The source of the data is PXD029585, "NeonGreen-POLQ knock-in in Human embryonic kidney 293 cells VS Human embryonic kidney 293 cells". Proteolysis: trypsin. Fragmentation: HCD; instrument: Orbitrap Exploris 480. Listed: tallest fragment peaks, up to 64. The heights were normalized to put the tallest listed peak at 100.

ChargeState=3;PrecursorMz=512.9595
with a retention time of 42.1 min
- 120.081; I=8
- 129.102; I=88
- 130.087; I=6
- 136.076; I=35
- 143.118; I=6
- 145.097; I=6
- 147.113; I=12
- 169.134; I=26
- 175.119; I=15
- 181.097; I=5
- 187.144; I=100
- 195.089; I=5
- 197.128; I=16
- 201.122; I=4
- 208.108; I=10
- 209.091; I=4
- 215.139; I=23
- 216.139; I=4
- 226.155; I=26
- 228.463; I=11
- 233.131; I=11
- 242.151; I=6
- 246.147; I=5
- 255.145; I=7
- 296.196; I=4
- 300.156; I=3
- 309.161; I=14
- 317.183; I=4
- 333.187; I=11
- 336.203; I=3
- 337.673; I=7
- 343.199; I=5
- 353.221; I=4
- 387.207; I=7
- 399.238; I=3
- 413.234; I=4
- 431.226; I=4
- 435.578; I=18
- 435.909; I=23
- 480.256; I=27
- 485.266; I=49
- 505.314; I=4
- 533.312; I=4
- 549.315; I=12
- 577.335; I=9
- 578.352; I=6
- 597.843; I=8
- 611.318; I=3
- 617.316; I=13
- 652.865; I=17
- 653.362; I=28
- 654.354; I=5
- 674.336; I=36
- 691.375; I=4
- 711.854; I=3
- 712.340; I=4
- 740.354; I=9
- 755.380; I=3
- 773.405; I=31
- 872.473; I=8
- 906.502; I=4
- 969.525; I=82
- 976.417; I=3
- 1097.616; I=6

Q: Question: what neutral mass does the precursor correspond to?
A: By the relation M = (m/z − 1.00728) × 3, M is 1535.857 Da.

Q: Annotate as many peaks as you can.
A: 175.119 (y1) | 333.187 (y3) | 480.256 (y4) | 617.316 (y5) | 309.161 (y5++) | 674.336 (y6) | 337.673 (y6++) | 773.405 (y7) | 387.207 (y7++) | 872.473 (y8) | 969.525 (y9) | 485.266 (y9++) | 1097.616 (y10) | 549.315 (y10++) | 597.843 (y11++) | 215.139 (b2) | 343.199 (b3) | 300.156 (y5-H2O++) | 652.865 (y12-H2O++) | 653.362 (y12-NH3++) | 197.128 (b2-H2O) | 187.144 (a2) | 195.089 (GH internal) | 226.155 (PK internal) | 242.151 (LQ internal) | 296.196 (PVV internal) | 120.081 (imm F)

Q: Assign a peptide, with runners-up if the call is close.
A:
* TLQPKPVVGHFSAR (very strong, 99%)

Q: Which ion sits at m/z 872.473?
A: Identity of m/z 872.473: y8 - the last 8 residues (VVGHFSAR), charge 1+.

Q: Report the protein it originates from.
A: Kinesin-like protein KIF18B (KIF18B, Q86Y91), residues 484 to 497.